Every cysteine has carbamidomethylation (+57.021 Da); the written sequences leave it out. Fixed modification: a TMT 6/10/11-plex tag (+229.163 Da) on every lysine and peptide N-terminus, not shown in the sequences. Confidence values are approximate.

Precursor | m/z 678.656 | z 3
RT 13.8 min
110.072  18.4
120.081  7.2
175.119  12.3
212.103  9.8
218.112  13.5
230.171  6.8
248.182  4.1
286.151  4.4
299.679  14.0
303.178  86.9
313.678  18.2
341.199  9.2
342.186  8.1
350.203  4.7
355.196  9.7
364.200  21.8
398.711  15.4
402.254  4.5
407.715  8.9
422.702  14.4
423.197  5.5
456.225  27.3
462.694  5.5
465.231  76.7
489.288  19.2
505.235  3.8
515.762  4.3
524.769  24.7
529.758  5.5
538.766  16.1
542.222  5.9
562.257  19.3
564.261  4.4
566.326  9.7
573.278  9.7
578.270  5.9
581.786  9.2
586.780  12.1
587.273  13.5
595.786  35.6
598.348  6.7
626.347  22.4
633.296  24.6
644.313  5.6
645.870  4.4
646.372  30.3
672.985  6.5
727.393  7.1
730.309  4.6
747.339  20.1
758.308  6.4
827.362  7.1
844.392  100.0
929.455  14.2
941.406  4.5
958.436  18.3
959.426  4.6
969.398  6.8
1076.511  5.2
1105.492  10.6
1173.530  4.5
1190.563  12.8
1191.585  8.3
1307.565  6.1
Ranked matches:
1) ATSHTSDFNPNAGSDQR | 99%
Modifications: only the fixed ones; Monoisotopic mass: 2032.9401 Da; Explained intensity: 78%; Protein's organism: Rattus norvegicus; Precursor neutral mass: 2032.946 Da; Order not shown by the fragments: A1-T2, S14-D15
Peak assignments: 175.119 -> y1, 303.178 -> y2, 505.235 -> y4, 562.257 -> y5, 633.296 -> y6, 747.339 -> y7, 844.392 -> y8, 422.702 -> y8^2, 958.436 -> y9, 1307.565 -> y12, 402.254 -> b2, 489.288 -> b3, 626.347 -> b4, 313.678 -> b4^2, 727.393 -> b5, 364.200 -> b5^2, 407.715 -> b6^2, 929.455 -> b7, 465.231 -> b7^2, 538.766 -> b8^2, 1190.563 -> b9, 595.786 -> b9^2, 644.313 -> b10^2, 286.151 -> y2-NH3, 730.309 -> y7-NH3, 827.362 -> y8-NH3, 941.406 -> y9-NH3, 355.196 -> b5-H2O^2, 398.711 -> b6-H2O^2, 456.225 -> b7-H2O^2, 529.758 -> b8-H2O^2, 1173.530 -> b9-NH3, 586.780 -> b9-H2O^2, 587.273 -> b9-NH3^2, 598.348 -> a4, 672.985 -> prec-NH3^3, 212.103 -> NP internal, 542.222 -> PNAGSD internal, 110.072 -> immonium H, 120.081 -> immonium F, 230.171 -> whole tag

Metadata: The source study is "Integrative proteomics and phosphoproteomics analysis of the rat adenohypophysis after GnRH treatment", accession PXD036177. The sample was obtained from Rattus norvegicus. Sample conditions: material: adenohypophysis; multiplexed conditions: negative control and GnRH (gonadorelin) treated. The proteins had been digested by trypsin. Note that the data were acquired on Q Exactive HF with HCD fragmentation.